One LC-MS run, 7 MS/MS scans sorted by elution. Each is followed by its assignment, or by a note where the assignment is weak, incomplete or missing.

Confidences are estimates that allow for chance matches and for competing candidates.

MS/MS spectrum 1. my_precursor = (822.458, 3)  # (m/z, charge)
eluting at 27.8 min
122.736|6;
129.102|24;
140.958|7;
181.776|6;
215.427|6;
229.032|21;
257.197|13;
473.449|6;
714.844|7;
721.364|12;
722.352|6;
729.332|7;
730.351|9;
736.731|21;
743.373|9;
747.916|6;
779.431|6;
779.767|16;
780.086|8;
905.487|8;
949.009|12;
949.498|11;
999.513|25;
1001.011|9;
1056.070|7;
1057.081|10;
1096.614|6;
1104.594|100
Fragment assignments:
b2^2+: 129.10
b2: 257.20
y22^3+: 736.73
y23^3+: 779.43
y23^3+ 13C: 779.77
y18^2+: 905.49
y19^2+: 949.01
y20^2+: 999.51
y21^2+: 1056.07
y22^2+: 1104.59
Rank 1: KKPLTSSSAAPQRPISTQRTAAAP at M+1, 60% / something else, 40%
Precursor neutral mass: 2464.352 Da (M+1 peak)

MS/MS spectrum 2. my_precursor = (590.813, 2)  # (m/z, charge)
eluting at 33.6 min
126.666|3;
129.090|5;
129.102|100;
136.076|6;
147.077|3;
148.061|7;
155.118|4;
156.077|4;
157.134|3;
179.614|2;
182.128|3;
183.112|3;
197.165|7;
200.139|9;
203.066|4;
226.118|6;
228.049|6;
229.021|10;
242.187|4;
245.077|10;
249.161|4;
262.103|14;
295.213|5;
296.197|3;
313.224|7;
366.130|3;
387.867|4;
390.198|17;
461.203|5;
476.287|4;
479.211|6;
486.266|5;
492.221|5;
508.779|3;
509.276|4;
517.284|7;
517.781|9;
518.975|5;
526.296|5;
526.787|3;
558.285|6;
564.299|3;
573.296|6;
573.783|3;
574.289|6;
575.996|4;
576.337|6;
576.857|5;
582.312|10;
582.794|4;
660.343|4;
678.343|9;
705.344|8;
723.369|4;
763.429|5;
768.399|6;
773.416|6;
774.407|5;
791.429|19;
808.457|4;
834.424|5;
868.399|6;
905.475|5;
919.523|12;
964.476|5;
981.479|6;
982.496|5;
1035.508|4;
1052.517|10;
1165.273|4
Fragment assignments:
immonium Y: 136.08
y1: 148.06
b2-H2O: 182.13
b2-NH3: 183.11
b2: 200.14
int(N(+0.98)S): 203.07
int(IK): 242.19
y2-NH3: 245.08
y2: 262.10
b3-H2O: 295.21
b3-NH3: 296.20
b3: 313.22
int(YN(+0.98)S): 366.13
y3: 390.20
b4: 476.29
int(LYN(+0.98)S): 479.21
b9-NH3^2+: 508.78
b9-NH3^2+ 13C: 509.28
b9^2+: 517.28
b9^2+ 13C: 517.78
b5-H2O: 573.30
b5-NH3: 574.29
b6-H2O: 660.34
b6: 678.34
y6: 705.34
a7: 763.43
b7-H2O: 773.42
b7-NH3: 774.41
b7: 791.43
y7: 868.40
b8: 919.52
y8: 981.48
y9-NH3: 1035.51
y9: 1052.52
Rank 1: KALYN(+0.98)SIKNE, 98%
Modified residues: deamidation on N5; Elemental formula: C52H85N13O18; Precursor neutral mass: 1179.611 Da

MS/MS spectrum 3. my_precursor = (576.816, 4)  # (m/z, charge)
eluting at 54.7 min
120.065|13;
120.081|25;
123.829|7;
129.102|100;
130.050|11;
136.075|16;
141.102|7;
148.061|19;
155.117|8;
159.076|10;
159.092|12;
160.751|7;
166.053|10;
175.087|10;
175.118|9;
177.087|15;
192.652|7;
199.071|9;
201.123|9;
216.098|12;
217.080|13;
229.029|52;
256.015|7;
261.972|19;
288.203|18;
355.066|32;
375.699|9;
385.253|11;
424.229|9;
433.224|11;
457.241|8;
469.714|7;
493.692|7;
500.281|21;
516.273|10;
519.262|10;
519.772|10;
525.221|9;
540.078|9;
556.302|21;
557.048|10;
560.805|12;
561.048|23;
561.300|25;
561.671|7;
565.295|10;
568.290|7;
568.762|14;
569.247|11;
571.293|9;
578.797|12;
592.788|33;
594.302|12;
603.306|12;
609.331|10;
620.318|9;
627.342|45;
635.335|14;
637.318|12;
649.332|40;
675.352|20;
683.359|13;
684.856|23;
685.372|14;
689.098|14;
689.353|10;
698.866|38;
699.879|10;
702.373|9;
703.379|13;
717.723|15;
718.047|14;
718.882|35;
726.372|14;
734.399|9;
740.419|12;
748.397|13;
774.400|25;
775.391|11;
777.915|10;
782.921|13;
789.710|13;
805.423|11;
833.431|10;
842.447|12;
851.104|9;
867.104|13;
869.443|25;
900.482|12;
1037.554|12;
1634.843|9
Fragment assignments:
y1: 175.12
y2: 288.20
y3: 385.25
b5: 556.30
b6-H2O: 609.33
b6: 627.34
y19^3+: 702.37
y13^2+: 718.88
b7: 740.42
y14-NH3^2+: 774.40
y14^2+: 782.92
y8: 900.48
y9: 1037.55
Rank 1: KAAVE(+57.02)ALQSQALHATSQQPLR, 60% / (+57.02)-KAAVEALQSQALHATSQQPLR, 5% / something else, 35%
Precursor neutral mass: 2303.235 Da

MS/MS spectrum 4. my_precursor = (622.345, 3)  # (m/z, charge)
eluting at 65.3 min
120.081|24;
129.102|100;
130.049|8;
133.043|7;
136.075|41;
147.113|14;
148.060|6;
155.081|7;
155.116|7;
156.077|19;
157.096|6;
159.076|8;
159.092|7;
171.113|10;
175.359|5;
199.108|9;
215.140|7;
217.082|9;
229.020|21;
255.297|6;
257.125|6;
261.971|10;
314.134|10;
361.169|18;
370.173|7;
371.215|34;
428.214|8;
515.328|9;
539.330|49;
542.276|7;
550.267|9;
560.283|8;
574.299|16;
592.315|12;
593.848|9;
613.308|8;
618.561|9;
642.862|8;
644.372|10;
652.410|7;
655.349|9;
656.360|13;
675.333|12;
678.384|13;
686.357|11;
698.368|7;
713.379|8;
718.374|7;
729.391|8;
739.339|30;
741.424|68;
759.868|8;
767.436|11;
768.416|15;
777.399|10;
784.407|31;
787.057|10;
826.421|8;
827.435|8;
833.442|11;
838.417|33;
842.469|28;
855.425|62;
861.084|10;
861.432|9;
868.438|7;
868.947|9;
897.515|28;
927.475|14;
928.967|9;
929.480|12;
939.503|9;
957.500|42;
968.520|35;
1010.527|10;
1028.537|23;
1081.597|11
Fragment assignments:
y1: 156.08
y2: 257.13
y7^2+: 428.21
y4: 542.28
y5: 655.35
b7: 656.36
y6: 784.41
y15^2+: 833.44
y7-NH3: 838.42
y7: 855.43
b9: 897.52
y8: 968.52
y9: 1081.60
Rank 1: KALQGASQIIAEIRETH, 99%
Modified residues: none; Elemental formula: C80H137N25O26; Precursor neutral mass: 1864.013 Da; Cleavage: one end was not made by the enzyme

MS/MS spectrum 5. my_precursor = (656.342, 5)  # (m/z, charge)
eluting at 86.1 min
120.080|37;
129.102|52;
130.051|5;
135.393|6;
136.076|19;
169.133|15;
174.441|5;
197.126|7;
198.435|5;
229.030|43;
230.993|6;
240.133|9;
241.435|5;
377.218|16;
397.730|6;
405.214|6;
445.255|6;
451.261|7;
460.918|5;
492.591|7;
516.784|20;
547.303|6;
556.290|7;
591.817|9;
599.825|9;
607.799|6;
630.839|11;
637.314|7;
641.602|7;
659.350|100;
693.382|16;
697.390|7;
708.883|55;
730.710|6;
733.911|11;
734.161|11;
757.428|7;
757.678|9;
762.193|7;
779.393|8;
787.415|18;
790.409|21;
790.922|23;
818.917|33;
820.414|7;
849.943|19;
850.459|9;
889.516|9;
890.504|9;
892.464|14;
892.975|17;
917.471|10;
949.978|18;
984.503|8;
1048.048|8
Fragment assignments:
b2-H2O^2+: 120.08
immonium Y: 136.08
int(PV-CO): 169.13
int(PV): 197.13
b2-NH3: 240.13
y8^2+: 516.78
b10^2+: 556.29
b11^2+: 591.82
y10^2+: 630.84
y11^2+: 659.35
y12^2+: 708.88
y13^2+: 790.41
y14^2+: 818.92
y15^2+: 892.46
y16^2+: 949.98
y18^2+: 1048.05
Rank 1: KQAPASRN(+0.98)EKAPVDFGYVGIDSILEQMRR at M+1, 75% / KQ(+0.98)APASRNEKAPVDFGYVGIDSILEQMRR at M+1, 15%
Precursor neutral mass: 3276.674 Da (M+1 peak)

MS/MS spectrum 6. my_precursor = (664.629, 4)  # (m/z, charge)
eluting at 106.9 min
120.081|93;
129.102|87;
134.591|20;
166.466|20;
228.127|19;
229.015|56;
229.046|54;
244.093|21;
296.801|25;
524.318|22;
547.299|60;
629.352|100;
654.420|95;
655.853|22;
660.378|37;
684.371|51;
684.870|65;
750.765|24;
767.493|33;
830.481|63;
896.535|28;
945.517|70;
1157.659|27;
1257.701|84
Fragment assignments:
immonium F: 120.08
int(EN): 244.09
y4: 547.30
y11^2+: 629.35
b6: 654.42
y5: 660.38
y12-H2O^2+: 684.37
y12-NH3^2+: 684.87
b7: 767.49
y7: 830.48
b8: 896.54
y8: 945.52
b10: 1157.66
y11: 1257.70
Rank 1: KLIDALIENFLQPSKN(+0.98)GLIWRSV, 90%
Modified residues: deamidation on N16; Elemental formula: C123H199N31O34; Precursor neutral mass: 2654.487 Da

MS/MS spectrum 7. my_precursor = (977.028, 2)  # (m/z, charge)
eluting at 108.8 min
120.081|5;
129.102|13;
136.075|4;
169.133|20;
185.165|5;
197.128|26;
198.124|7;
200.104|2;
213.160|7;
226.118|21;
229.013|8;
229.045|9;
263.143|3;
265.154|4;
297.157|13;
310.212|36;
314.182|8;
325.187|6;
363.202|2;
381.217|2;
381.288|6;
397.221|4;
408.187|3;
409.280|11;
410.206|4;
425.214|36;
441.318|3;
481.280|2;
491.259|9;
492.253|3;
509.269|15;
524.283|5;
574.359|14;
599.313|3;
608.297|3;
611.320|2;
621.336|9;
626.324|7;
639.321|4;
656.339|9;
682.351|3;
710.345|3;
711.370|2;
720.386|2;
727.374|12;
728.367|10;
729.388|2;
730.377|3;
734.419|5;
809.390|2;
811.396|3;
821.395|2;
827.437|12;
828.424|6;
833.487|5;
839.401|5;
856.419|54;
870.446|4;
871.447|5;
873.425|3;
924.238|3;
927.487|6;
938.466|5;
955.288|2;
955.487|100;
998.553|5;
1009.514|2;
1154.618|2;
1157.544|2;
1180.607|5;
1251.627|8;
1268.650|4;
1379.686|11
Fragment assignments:
immonium F: 120.08
int(VP-CO): 169.13
int(VL-CO): 185.17
int(VP): 197.13
a2: 198.12
int(QA): 200.10
int(VL): 213.16
b2: 226.12
y2: 265.15
int(PQA): 297.16
int(PVL): 310.21
int(VPQ): 325.19
int(PVLV): 409.28
b4: 410.21
int(PQAQ): 425.21
b5-H2O: 491.26
b5: 509.27
y5: 574.36
int(PQAQPV): 621.34
b6: 656.34
b7: 727.37
a8: 828.42
b8: 856.42
a9: 927.49
b9: 955.49
y9: 998.55
b11: 1180.61
b12: 1251.63
b13: 1379.69
Rank 1: (+57.02)-APPSVFAEVPQAQPVLVF, 70% / something else, 30%
Precursor neutral mass: 1952.041 Da

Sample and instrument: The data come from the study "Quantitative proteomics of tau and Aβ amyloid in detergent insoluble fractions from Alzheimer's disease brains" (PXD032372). The analysed material came from Homo sapiens. Experimental condition: material: frontal cortex; clinical group: Alzheimer's disease. Cleavage enzyme: Lys-N. Data were collected with HCD fragmentation on Orbitrap Eclipse.